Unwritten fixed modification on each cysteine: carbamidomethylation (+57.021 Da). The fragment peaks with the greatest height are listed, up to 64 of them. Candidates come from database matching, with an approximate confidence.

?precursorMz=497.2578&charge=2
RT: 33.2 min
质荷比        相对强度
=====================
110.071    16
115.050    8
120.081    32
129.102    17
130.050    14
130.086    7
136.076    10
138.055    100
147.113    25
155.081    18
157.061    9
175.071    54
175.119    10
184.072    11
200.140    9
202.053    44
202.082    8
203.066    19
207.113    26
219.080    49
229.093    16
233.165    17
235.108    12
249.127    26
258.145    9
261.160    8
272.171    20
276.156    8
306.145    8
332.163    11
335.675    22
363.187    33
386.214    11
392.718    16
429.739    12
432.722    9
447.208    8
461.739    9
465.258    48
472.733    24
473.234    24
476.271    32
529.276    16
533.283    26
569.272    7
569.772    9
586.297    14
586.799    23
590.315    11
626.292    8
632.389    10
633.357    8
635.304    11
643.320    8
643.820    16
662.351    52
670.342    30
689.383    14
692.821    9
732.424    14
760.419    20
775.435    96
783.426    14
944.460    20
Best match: AM[+15.9949]LWLSEK
Probability: 99%
Mods: oxidation on M2
Elemental formula: C45H72N10O13S
Intensity explained: 33%
Order taken from the database: none
Peak labels:
129.102: y1-H2O
130.086: y1-NH3
147.113: y1
155.081: b2-CH4SO
219.080: b2
258.145: y2-H2O
276.156: y2
332.163: b3
363.187: y3
429.739: y7-CH4SO^2+
447.208: internal M[+15.9949]LW
461.739: y7^2+
465.258: prec-CH4SO^2+
476.271: y4
662.351: y5
775.435: y6
Looks chimeric with: DSNNLCLHFNPR [z=3] - y1 175.119, b2 203.066, y2 272.171, y3 386.214, y4 533.283, y5 670.342, y6 783.426

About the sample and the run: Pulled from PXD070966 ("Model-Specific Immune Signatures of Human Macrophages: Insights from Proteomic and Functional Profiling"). The sample was sourced from Homo sapiens. Conditions of this sample: material: PBMC-derived macrophages; treatment: untreated; time: 48 h; medium: RPMI-1640 with 5% human serum and M-CSF. Protein digestion was performed with trypsin. MS2 spectra: HCD, acquired on Orbitrap Exploris 480.